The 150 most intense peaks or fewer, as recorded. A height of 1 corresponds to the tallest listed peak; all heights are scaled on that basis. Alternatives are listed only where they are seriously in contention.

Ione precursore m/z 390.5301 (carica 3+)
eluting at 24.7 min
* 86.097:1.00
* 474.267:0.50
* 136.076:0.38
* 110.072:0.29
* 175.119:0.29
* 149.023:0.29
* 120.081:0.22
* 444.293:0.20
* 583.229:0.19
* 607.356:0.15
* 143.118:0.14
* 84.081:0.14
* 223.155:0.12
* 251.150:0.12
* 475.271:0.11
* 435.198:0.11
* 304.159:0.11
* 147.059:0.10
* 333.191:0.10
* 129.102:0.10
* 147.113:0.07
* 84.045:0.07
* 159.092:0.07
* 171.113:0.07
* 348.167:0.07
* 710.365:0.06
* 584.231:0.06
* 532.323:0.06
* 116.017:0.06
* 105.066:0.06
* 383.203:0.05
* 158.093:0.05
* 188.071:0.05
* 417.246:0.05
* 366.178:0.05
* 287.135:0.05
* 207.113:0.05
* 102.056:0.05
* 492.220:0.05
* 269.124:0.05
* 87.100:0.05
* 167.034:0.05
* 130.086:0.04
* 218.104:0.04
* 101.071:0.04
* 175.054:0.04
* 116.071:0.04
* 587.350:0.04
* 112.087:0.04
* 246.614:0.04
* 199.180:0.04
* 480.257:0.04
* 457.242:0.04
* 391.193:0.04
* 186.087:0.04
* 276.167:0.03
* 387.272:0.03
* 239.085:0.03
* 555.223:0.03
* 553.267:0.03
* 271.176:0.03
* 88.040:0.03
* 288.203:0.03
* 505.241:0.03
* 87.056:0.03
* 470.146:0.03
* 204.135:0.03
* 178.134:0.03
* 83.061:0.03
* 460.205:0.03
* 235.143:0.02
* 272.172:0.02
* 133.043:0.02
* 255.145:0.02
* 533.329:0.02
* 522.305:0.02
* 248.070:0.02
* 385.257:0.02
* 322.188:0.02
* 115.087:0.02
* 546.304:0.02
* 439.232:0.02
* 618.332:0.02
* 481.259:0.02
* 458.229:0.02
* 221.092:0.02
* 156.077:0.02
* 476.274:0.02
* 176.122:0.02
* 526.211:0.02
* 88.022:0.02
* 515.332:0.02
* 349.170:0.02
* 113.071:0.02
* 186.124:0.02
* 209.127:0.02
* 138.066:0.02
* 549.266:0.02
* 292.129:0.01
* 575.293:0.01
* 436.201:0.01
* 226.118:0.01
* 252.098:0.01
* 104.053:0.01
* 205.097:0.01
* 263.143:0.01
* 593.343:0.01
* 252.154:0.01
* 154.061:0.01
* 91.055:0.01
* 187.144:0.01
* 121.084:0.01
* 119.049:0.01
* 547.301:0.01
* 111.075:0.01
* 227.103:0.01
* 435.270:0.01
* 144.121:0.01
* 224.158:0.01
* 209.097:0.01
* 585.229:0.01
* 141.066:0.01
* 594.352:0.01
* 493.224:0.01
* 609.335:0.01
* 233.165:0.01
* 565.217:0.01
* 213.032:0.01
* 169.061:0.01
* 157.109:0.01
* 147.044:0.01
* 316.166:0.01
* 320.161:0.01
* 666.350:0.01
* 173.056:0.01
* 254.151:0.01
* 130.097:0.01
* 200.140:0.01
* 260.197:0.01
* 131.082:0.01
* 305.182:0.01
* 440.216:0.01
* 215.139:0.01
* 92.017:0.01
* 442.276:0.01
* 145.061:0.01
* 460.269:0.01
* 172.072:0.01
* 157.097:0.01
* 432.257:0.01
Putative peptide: HIDC[Carbamidomethyl]GLGLER (confidence 99%)
Elemental formula: C48H80N16O16S | Mass error: +2.2 ppm | Intensity explained: 47% | Order not fixed by the main ion series: H1-I2
Assigned peaks:
86.097: immonium L/I
474.267: y4
110.072: immonium H
175.119: y1
583.229: b5
143.118: int GL-CO
223.155: a2
251.150: b2
475.271: y4 isotope
304.159: y2
84.045: immonium E-H2O
171.113: int GL
348.167: b3-H2O
584.231: b5 isotope
158.093: y1-NH3
417.246: y3
366.178: b3
287.135: y2-NH3
102.056: immonium E
87.100: immonium L/I isotope
587.350: y5
112.087: immonium R-NH3
457.242: y4-NH3
88.040: immonium D
133.043: immonium C(cam)
476.274: y4 2nd isotope
176.122: y1 isotope
526.211: b4
349.170: b3-H2O isotope
209.127: y3²⁺
252.154: b2 isotope
111.075: immonium H isotope
144.121: int GL-CO isotope
224.158: a2 isotope
585.229: b5 2nd isotope
565.217: b5-H2O
157.109: y1-H2O

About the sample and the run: Protein cleavage by trypsin. Fragmentation mode: HCD.